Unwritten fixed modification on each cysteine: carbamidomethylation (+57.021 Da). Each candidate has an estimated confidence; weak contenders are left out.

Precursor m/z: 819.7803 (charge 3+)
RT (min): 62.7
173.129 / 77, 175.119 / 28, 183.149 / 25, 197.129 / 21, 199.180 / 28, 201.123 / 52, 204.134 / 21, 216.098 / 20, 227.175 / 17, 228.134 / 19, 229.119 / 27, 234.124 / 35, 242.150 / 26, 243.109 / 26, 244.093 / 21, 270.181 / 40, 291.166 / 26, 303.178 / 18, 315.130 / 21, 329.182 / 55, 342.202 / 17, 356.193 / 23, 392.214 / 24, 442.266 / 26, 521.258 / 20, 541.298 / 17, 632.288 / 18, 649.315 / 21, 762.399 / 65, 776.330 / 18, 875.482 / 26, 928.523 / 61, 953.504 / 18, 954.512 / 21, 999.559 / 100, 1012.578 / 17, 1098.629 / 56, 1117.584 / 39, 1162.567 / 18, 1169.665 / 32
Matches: no peptide assigned
Precursor neutral mass: 2456.319 Da

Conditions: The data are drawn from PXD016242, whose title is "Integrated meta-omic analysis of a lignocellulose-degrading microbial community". Digestion of the proteins employed trypsin. Fragmentation: HCD; instrument: Q Exactive.